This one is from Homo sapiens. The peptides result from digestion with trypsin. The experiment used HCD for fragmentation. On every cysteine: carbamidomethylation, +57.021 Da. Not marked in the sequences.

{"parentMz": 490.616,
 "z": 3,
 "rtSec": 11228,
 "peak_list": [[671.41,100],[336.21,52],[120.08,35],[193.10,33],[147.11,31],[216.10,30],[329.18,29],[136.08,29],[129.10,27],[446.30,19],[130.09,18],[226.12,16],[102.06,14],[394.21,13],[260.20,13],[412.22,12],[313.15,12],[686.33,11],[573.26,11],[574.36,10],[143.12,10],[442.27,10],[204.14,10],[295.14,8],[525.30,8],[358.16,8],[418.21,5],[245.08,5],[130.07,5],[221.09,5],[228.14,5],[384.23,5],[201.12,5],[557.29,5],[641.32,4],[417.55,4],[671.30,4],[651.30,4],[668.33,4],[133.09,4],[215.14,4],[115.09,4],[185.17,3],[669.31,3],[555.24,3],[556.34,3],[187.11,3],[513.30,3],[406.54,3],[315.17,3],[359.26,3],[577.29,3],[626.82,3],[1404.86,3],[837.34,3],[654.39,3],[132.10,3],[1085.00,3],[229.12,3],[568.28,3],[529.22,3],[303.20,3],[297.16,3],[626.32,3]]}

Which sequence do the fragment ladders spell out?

The precursor sits at m/z 490.616 with charge 3+, so the neutral mass is 1468.826 Da.

y ions, from the C-terminus, starting at water plus a proton (19.018):
y1 147.11: +128.09 = K
y2 260.20: +113.09 = L/I
y3 359.26: +99.06 = V
y4 446.30: +87.04 = S
y5 574.36: +128.06 = Q
y6 671.41: +97.05 = P
What remains between the final y ion and the whole peptide (MH+)? 798.42 = an open gap

Starting from a proton (1.007), the b series reads from the N-terminus:
b2 216.10: +215.09 = a gap (could be N + T, or Q + S, in either order)
b3 329.18: +113.08 = L/I
b4 442.27: +113.09 = L/I
b5 557.29: +115.02 = D
b6 686.33: +129.04 = E

Joining the ladders at b 686.33 and y 671.41: 113.10 = L/I

What the steps support is (215.09 Da)LLDELPQSVLK; they leave the rest open. Read L as L or I.

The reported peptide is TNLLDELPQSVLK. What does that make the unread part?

- TN: calculated 215.091, observed 215.09
Calculated mass 1468.814 Da; observed 1468.826 Da.

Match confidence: 99%
Peak annotations: [(147.11, "y1+ +K"), (260.20, "y2+ +L"), (359.26, "y3+ +V"), (446.30, "y4+ +S"), (574.36, "y5+ +Q"), (671.41, "y6+ +P"), (336.21, "y6++"), (216.10, "b2+ +TN"), (329.18, "b3+ +L"), (442.27, "b4+ +L"), (557.29, "b5+ +D"), (686.33, "b6+ +E"), (129.10, "y1-H2O+"), (130.09, "y1-NH3+"), (215.14, "y4-NH3++"), (556.34, "y5-H2O+"), (668.33, "b6-H2O+"), (669.31, "b6-NH3+"), (187.11, "internal-SV"), (201.12, "internal-LD-CO"), (226.12, "internal-PQ"), (228.14, "internal-NL"), (229.12, "internal-LD"), (245.08, "internal-DE"), (295.14, "internal-PQS-H2O"), (297.16, "internal-QSV-H2O"), (313.15, "internal-PQS"), (315.17, "internal-QSV"), (358.16, "internal-LDE"), (412.22, "internal-PQSV"), (525.30, "internal-PQSVL"), (102.06, "immonium E")]